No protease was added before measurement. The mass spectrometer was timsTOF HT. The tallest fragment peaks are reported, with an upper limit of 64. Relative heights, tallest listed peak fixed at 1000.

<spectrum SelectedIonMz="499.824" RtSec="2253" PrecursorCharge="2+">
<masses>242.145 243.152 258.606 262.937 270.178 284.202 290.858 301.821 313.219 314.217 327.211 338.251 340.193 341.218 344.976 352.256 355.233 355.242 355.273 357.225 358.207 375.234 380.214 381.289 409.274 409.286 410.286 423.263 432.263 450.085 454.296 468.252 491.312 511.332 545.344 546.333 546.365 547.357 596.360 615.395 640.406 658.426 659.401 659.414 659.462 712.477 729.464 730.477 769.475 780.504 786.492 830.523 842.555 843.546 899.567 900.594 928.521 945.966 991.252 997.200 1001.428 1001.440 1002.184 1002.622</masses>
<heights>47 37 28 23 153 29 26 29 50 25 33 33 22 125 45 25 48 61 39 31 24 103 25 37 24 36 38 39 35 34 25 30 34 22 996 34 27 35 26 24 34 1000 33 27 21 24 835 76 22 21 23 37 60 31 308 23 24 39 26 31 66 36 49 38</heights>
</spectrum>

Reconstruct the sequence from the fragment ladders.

For precursor m/z 499.824 and charge 2+: neutral mass 997.633 Da.

Starting from water plus a proton (19.018), the y series reads from the C-terminus:
y? 375.234: +356.216 = a stretch of undetermined residues
y? 545.344: +170.110 = a gap that fits A + V, or G + L/I (order open)
y? 658.426: +113.082 = L/I
y? 729.464: +71.038 = A
y? 842.555: +113.091 = L/I
y? 899.567: +57.012 = G
Subtract the last y ion from the whole peptide (MH+): 99.07 = V

b ions, from the N-terminus, starting at a proton (1.007):
b? 270.178: +269.171 = a gap that fits L/I + R (order open)
b? 341.218: +71.040 = A
b? 454.296: +113.078 = L/I
b? 511.332: +57.036 = G
b? 780.504: +269.172 = a gap that fits L/I + R (order open)
Subtracting water and the last b ion from MH+: 200.13 = a gap that fits L/I + S, or T + V (order open)

The complement of y 375.234 lies 113.08 from b 511.332: L/I
The complement of y 375.234 lies 156.09 from b 780.504: R

What the steps support is VGLALGLR[200.13 Da]; they leave the rest open. Leu and Ile weigh the same, so both are written L.

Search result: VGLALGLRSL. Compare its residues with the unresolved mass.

SL weighs 200.116, for the gap of 200.13.
Calculated mass 997.628 Da; observed 997.633 Da.

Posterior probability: 0.99
Fragment matches: 375.234: y(3) | 545.344: y(5) | 658.426: y(6) | 729.464: y(7) | 842.555: y(8) | 899.567: y(9) | 270.178: b(3) | 341.218: b(4) | 454.296: b(5) | 511.332: b(6) | 780.504: b(8) | 357.225: y(3)-H2O | 358.207: y(3)-NH3 | 640.406: y(6)-H2O | 491.312: precursor-NH3 2+ | 355.233: int(GLAL)